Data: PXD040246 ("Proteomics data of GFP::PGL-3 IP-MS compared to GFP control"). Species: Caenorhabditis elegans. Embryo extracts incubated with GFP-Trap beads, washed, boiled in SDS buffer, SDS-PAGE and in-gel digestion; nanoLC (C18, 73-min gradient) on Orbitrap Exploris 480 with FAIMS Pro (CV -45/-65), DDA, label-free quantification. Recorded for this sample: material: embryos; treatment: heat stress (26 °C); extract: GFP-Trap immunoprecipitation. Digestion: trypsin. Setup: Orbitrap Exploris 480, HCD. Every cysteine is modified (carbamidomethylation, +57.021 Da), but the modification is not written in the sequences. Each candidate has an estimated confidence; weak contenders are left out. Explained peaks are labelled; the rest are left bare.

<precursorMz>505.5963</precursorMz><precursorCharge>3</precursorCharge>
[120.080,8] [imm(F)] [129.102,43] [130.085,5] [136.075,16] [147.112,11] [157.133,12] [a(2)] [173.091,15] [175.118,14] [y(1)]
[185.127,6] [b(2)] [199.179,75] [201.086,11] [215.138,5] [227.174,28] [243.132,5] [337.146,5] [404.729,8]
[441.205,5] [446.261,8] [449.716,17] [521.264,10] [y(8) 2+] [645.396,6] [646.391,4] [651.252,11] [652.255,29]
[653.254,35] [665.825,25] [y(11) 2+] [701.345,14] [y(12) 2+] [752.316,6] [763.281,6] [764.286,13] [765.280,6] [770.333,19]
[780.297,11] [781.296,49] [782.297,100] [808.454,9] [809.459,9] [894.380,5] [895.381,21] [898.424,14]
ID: LASTTPHAEEFRR
Reliability: 90%
Theoretical neutral mass: 1513.7637 Da
Precursor error: +2.2 ppm
Matched intensity: 13%
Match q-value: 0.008
From protein: DreBriN 1/DreBriN-like (Where Drebrin is from Developmentally REgulated BRaIN protein) family homolog (dbn-1, Q9XUT0)
Observed mass: 1513.767 Da
Order not fixed by the main ion series: S3-T5, P6-R12